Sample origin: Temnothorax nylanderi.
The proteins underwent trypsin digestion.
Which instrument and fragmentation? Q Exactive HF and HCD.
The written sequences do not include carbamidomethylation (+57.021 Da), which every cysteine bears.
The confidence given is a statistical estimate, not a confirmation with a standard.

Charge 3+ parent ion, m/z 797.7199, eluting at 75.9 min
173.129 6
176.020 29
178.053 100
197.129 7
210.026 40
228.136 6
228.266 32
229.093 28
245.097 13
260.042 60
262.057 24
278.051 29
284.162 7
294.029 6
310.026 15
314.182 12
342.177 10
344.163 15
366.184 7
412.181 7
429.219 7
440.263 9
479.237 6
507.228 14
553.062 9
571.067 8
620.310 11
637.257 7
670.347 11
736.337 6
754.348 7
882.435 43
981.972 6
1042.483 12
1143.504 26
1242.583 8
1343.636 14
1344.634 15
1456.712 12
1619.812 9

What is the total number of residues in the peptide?
Number of residues: 22.

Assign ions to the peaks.
ion	m/z
y4	440.263
y6	670.347
y8	882.435
y9	1042.483
y10	1143.504
y11	1242.583
y12	1343.636
y13	1456.712
y17^2	981.972
b3	229.093
b4	342.177
b5-NH3	412.181
b8-H2O	754.348
a4	314.182
internal PM(ox)V	344.163
internal PM(ox)VY	507.228
internal PM(ox)VYI	620.310
internal PDTEGH	637.257
y12 M+1	1344.634

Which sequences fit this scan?
GGNLSPM(ox)VYITVTCPDTEGHVK
Confidence: confident, 99%
Lower-ranked matches: nothing close